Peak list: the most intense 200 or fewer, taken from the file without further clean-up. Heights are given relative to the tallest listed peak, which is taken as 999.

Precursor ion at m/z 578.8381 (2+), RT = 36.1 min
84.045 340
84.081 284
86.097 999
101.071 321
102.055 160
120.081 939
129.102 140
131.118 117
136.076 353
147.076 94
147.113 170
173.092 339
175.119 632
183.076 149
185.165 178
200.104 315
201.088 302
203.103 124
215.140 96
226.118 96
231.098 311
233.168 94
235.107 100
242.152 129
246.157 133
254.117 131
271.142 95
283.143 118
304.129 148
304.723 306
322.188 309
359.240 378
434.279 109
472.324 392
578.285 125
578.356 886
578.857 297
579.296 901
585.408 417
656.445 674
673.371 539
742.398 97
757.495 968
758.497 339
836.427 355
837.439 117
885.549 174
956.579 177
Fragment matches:
y1 +R	175.119
y2 +A	246.157
y3 +I	359.240
y4 +I	472.324
y5 +I	585.408
y6 +A	656.445
y7 +T	757.495
y8 +Q	885.549
y9 +A	956.579
b2 +EA	201.088
y8-H2O++	434.279
b2-H2O	183.076
b3-H2O	254.117
a1	102.055
a2	173.092
internal AQ	200.104
internal AAQ	271.142
imm(E-H2O)	84.045
imm(L/I)	86.097
imm(Q)	101.071
y7 isotope	758.497
ID: EAAQTAIIIAR
ID confidence: 0.99
Not ruled out: nothing close
Modified residues: none
Molecular formula: C50H89N15O16
Error: +0.4 ppm
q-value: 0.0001
Protein match: WD repeat-containing protein 19 (WDR19, Q8NEZ3)
Position in protein: 1104-1114
Species: Homo sapiens

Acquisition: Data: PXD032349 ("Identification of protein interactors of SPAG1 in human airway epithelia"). The material is from Homo sapiens. Peptides were produced with trypsin as the protease. Instrument used: Q Exactive HF. Fragmentation used: HCD.